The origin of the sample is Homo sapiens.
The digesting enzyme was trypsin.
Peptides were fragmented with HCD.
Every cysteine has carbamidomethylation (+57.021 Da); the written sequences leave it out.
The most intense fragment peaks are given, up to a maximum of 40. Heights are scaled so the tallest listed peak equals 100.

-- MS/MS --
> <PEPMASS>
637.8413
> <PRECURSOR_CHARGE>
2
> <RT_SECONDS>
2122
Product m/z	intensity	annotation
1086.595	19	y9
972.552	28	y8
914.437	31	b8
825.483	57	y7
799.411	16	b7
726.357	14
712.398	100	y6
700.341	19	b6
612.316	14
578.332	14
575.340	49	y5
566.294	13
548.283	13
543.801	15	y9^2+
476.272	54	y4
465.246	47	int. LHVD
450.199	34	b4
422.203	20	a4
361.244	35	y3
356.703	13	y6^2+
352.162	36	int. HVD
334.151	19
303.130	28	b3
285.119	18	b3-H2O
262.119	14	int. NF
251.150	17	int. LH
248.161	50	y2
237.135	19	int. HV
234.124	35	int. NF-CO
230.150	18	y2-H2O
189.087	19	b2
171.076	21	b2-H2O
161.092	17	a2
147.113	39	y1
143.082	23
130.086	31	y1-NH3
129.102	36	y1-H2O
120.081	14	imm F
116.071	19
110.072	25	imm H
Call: STNFLHVDITK 0.99
Modified residues: none; Calculated mass: 1273.6667 Da; Precursor mass error: +1.1 ppm; Explained intensity: 88%; Source protein: 1-acylglycerol-3-phosphate O-acyltransferase PNPLA3 (PNPLA3, Q9NST1); Protein positions: 199-209